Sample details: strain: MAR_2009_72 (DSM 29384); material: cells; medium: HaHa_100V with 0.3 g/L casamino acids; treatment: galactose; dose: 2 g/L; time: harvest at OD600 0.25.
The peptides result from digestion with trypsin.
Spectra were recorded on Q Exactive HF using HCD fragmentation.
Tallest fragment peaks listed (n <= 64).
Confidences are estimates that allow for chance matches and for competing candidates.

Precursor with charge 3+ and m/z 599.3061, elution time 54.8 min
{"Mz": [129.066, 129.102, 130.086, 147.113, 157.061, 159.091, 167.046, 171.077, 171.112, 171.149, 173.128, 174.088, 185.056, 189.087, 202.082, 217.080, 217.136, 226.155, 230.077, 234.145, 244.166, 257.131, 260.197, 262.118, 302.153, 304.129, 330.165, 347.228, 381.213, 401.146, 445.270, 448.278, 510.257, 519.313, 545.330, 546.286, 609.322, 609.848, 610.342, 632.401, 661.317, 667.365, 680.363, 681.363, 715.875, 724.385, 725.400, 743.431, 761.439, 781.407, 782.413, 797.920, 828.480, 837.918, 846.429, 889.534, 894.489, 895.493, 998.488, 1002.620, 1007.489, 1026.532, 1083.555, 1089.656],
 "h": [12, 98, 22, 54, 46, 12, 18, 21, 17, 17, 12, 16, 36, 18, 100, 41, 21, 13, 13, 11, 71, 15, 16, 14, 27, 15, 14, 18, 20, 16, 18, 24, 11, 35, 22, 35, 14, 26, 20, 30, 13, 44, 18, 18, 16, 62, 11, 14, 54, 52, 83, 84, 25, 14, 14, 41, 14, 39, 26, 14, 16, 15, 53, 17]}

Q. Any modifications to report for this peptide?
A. No, none to report.

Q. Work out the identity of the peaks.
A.
129.102 y1-H2O+
130.086 y1-NH3+
147.113 y1+
171.077 int. TS-H2O
174.088 a2+
185.056 b2-NH3+
189.087 int. TS
202.082 b2+
217.080 int. ES
230.077 int. ND
260.197 y2+
262.118 int. NF
330.165 int. ESI
347.228 y3+
445.270 y8++
448.278 y4+
519.313 y5+
545.330 y10++
609.848 y11++
632.401 y6+
667.365 y12++
715.875 y13-NH3++
724.385 y13++
743.431 y7-H2O+
761.439 y7+
797.920 y14++
846.429 y15-NH3++
889.534 y8+
1002.620 y9+
1089.656 y10+

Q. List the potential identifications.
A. SNFNDESIKELATSIK, probability 99%

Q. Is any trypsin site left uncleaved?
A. 1 altogether: after K9.

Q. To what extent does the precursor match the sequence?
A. Computed m/z 599.3073, giving -1.9 ppm error.

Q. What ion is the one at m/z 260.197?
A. m/z 260.197 is due to y2+, that is, the last 2 residues (IK), charge 1+.

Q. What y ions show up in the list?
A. y1, y2, y3, y4, y5, y6, y7, y8, y9, y10, y11, y12, y13 and y14.